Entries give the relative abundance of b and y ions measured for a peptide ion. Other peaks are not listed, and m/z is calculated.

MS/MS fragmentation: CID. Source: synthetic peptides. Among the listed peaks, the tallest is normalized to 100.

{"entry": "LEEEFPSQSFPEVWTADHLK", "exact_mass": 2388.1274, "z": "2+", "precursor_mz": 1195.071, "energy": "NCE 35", "mz_array": [372.177, 397.256, 501.219, 512.283, 583.320, 598.309, 648.288, 671.843, 684.367, 745.340, 779.388, 822.904, 832.372, 870.447, 871.431, 944.965, 960.431, 969.515, 1009.486, 1047.463, 1065.476, 1074.008, 1098.558, 1122.018, 1138.529, 1342.679, 1420.627, 1429.711, 1519.695, 1557.770, 1644.802, 1705.774, 1741.854, 1806.822, 1877.859, 1888.923, 1992.886], "intensity_array": [3, 4, 6, 5, 3, 1, 8, 2, 14, 3, 2, 2, 3, 29, 30, 24, 7, 12, 7, 11, 10, 13, 7, 3, 2, 29, 3, 37, 16, 5, 10, 5, 100, 2, 2, 4, 3], "annotation": ["b3", "y3", "b4", "y4", "y5", "y10 2+", "b5", "y11 2+", "y6", "b6", "y13 2+", "y14 2+", "b7", "y7", "y15 2+", "y16 2+", "b8", "y8", "y17 2+", "b9", "b18 2+", "y18 2+", "y9", "b19 2+", "y19 2+", "y11", "b12", "y12", "b13", "y13", "y14", "b14", "y15", "b15", "b16", "y16", "b17"]}

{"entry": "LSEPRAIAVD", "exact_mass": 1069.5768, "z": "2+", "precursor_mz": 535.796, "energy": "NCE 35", "mz_array": [201.123, 233.113, 304.150, 330.166, 384.224, 417.234, 419.743, 435.738, 469.277, 479.254, 583.320, 654.357, 741.425, 767.441, 838.478, 870.468, 937.547, 957.500], "intensity_array": [3, 8, 4, 2, 3, 3, 14, 4, 100, 3, 1, 3, 21, 18, 40, 7, 11, 3], "annotation": ["b2", "y2", "y3", "b3", "b7 2+", "y4", "b8 2+", "y8 2+", "b9 2+", "y9 2+", "b5", "b6", "y7", "b7", "b8", "y8", "b9", "y9"]}

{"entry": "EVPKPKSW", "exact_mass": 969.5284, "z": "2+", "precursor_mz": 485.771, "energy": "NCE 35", "mz_array": [205.097, 227.637, 229.118, 292.129, 371.716, 383.727, 421.250, 454.266, 517.277, 645.372, 679.414, 742.425, 766.446], "intensity_array": [4, 2, 8, 6, 100, 2, 10, 4, 23, 2, 4, 48, 2], "annotation": ["y1", "b4 2+", "b2", "y2", "y6 2+", "b7 2+", "y7 2+", "b4", "y4", "y5", "b6", "y6", "b7"]}

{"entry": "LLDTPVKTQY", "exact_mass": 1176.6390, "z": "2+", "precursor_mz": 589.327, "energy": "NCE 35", "mz_array": [182.081, 227.175, 310.140, 342.202, 368.205, 411.187, 434.761, 443.250, 476.243, 498.790, 539.282, 540.303, 638.351, 639.371, 735.404, 767.466, 836.451, 868.514, 951.478, 996.572, 1064.562], "intensity_array": [12, 22, 4, 18, 4, 10, 1, 79, 4, 79, 12, 4, 3, 8, 100, 16, 22, 22, 64, 59, 1], "annotation": ["y1", "b2", "y2", "b3", "y6 2+", "y3", "b8 2+", "b4", "y8 2+", "b9 2+", "y4", "b5", "y5", "b6", "y6", "b7", "y7", "b8", "y8", "b9", "y9"]}

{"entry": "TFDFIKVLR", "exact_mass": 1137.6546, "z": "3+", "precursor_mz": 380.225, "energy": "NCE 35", "mz_array": [175.119, 249.123, 258.187, 288.203, 314.729, 364.150, 387.271, 388.263, 445.777, 511.219, 515.366, 519.311], "intensity_array": [2, 14, 2, 2, 1, 4, 4, 8, 100, 2, 3, 51], "annotation": ["y1", "b2", "y4 2+", "y2", "y5 2+", "b3", "y3", "y6 2+", "y7 2+", "b4", "y4", "y8 2+"]}

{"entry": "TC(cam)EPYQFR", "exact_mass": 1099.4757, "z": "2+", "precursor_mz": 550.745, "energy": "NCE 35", "mz_array": [175.119, 262.086, 322.187, 355.685, 391.128, 450.246, 500.221, 613.309, 651.244, 710.362, 779.303, 839.405, 926.371], "intensity_array": [1, 31, 9, 1, 35, 4, 11, 3, 2, 100, 4, 77, 2], "annotation": ["y1", "b2", "y2", "y5 2+", "b3", "y3", "y7 2+", "y4", "b5", "y5", "b6", "y6", "b7"]}

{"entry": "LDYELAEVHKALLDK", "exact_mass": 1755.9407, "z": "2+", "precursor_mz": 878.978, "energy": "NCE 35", "mz_array": [262.140, 375.224, 392.182, 412.753, 462.287, 488.308, 521.224, 526.809, 535.761, 559.345, 562.327, 599.809, 618.869, 634.308, 635.327, 683.390, 687.440, 691.869, 705.345, 748.411, 764.922, 805.925, 822.436, 824.499, 834.388, 923.567, 933.456, 1052.610, 1070.515, 1123.647, 1198.610, 1236.731, 1269.647, 1365.774, 1382.731, 1495.816, 1528.837, 1610.842], "intensity_array": [2, 12, 4, 2, 4, 11, 16, 4, 2, 21, 6, 5, 19, 11, 16, 11, 31, 24, 14, 11, 79, 100, 15, 65, 52, 28, 12, 40, 17, 47, 11, 20, 6, 5, 21, 15, 1, 12], "annotation": ["y2", "y3", "b3", "y7 2+", "y8 2+", "y4", "b4", "y9 2+", "b9 2+", "y5", "y10 2+", "b10 2+", "y11 2+", "b5", "b11 2+", "y12 2+", "y6", "b12 2+", "b6", "b13 2+", "y13 2+", "b14 2+", "y14 2+", "y7", "b7", "y8", "b8", "y9", "b9", "y10", "b10", "y11", "b11", "y12", "b12", "b13", "y13", "b14"]}

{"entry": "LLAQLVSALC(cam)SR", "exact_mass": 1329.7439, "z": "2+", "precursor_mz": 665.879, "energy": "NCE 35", "mz_array": [227.175, 262.151, 298.213, 422.182, 426.271, 517.277, 535.266, 539.355, 552.795, 606.303, 609.337, 638.424, 693.335, 725.456, 792.403, 796.493, 905.487, 909.577, 1033.546, 1069.607, 1104.583, 1156.639], "intensity_array": [6, 6, 4, 37, 11, 5, 37, 25, 17, 33, 3, 44, 100, 11, 74, 17, 30, 22, 12, 8, 18, 2], "annotation": ["b2", "y2", "b3", "y3", "b4", "y9 2+", "y4", "b5", "y10 2+", "y5", "y11 2+", "b6", "y6", "b7", "y7", "b8", "y8", "b9", "y9", "b10", "y10", "b11"]}

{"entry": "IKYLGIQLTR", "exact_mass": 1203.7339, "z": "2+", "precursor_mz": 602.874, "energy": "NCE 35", "mz_array": [242.186, 276.167, 389.251, 405.250, 517.309, 518.334, 546.332, 575.355, 630.393, 687.415, 688.439, 800.499, 816.498, 929.582, 963.562, 1030.630], "intensity_array": [13, 3, 4, 14, 10, 11, 26, 4, 6, 48, 15, 35, 3, 4, 100, 2], "annotation": ["b2", "y2", "y3", "b3", "y4", "b4", "y9 2+", "b5", "y5", "y6", "b6", "y7", "b7", "b8", "y8", "b9"]}

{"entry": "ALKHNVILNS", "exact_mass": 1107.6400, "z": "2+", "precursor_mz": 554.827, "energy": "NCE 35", "mz_array": [185.128, 220.093, 313.223, 333.177, 388.742, 445.285, 446.261, 450.282, 462.767, 502.306, 519.309, 545.329, 564.325, 659.372, 663.394, 776.478, 796.431, 889.562, 924.526], "intensity_array": [3, 11, 2, 10, 6, 28, 11, 9, 9, 100, 14, 18, 3, 3, 27, 44, 7, 46, 7], "annotation": ["b2", "y2", "b3", "y3", "b7 2+", "b8 2+", "y4", "b4", "y8 2+", "b9 2+", "y9 2+", "y5", "b5", "y6", "b6", "b7", "y7", "b8", "y8"]}

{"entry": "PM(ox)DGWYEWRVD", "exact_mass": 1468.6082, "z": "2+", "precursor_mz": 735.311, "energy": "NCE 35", "mz_array": [245.095, 360.122, 389.214, 417.144, 575.294, 603.223, 619.258, 668.793, 686.785, 704.336, 766.286, 867.400, 895.329, 1053.479, 1081.408, 1110.500, 1225.527, 1372.563], "intensity_array": [9, 17, 20, 3, 66, 23, 60, 100, 9, 74, 9, 60, 23, 14, 9, 26, 37, 3], "annotation": ["b2", "b3", "y3", "b4", "y4", "b5", "b9 2+", "b10 2+", "y10 2+", "y5", "b6", "y6", "b7", "y7", "b8", "y8", "y9", "y10"]}

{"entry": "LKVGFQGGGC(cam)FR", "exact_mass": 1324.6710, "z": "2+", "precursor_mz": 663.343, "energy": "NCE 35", "mz_array": [242.186, 322.187, 341.255, 398.276, 464.708, 482.218, 539.240, 542.753, 545.345, 576.287, 596.261, 606.801, 653.282, 673.403, 730.425, 781.341, 787.446, 844.468, 928.409, 985.431, 1004.498, 1084.499, 1151.567], "intensity_array": [16, 3, 16, 3, 1, 3, 6, 7, 9, 2, 12, 40, 63, 6, 4, 40, 2, 1, 19, 82, 2, 100, 4], "annotation": ["b2", "y2", "b3", "b4", "y8 2+", "y3", "y4", "y10 2+", "b5", "b11 2+", "y5", "y11 2+", "y6", "b6", "b7", "y7", "b8", "b9", "y8", "y9", "b10", "y10", "b11"]}

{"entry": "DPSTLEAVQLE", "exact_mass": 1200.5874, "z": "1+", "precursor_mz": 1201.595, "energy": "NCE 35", "mz_array": [514.251, 643.293, 688.351, 714.330, 813.399, 941.457, 1054.542, 1086.568], "intensity_array": [1, 6, 1, 20, 68, 36, 100, 2], "annotation": ["b5", "b6", "y6", "b7", "b8", "b9", "b10", "y10"]}

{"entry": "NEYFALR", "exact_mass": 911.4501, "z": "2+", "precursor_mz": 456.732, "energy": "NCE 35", "mz_array": [175.119, 244.093, 288.203, 335.190, 359.240, 399.711, 407.156, 506.309, 554.225, 625.262, 669.372, 738.346, 798.414], "intensity_array": [6, 30, 5, 1, 14, 3, 25, 40, 5, 2, 100, 2, 1], "annotation": ["y1", "b2", "y2", "y5 2+", "y3", "y6 2+", "b3", "y4", "b4", "b5", "y5", "b6", "y6"]}